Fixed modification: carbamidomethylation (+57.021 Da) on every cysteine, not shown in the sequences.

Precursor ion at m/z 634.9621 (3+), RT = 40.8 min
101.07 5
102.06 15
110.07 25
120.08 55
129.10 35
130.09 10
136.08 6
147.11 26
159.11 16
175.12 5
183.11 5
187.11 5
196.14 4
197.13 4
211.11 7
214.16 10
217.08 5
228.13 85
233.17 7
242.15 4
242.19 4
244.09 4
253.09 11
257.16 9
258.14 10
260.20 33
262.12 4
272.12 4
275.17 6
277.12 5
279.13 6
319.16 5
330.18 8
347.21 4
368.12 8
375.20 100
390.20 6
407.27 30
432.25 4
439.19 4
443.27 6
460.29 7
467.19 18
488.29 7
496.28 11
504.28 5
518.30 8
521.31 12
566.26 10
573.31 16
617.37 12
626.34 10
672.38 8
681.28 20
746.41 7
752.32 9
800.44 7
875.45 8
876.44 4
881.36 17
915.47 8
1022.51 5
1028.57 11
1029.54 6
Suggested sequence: HDDVVDAEFEEVKDQK - confident
Modifications: none
Formula: C81H123N21O32
Monoisotopic mass: 1901.8643 Da
Error: +0.1 ppm
Bond coverage: 14 of 15
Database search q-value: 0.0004
Stretches of unproven order: H1-D2
Matched peaks: Imm-Q = 101.07, Imm-E = 102.06, Imm-H = 110.07, Imm-F = 120.08, y1-H2O = 129.10, y1-NH3 = 130.09, y1 = 147.11, b2 = 253.09, y2-H2O = 257.16, y2-NH3 = 258.14, y2 = 275.17, b3 = 368.12, y3 = 390.20, a4 = 439.19, b4 = 467.19, y4 = 518.30, b5 = 566.26, y5 = 617.37, b6 = 681.28, y6 = 746.41, b7 = 752.32, y7 = 875.45, b8 = 881.36, y8 = 1022.51

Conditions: The protein sample was treated with trypsin for digestion. MS/MS on Q Exactive HF, fragmentation by HCD.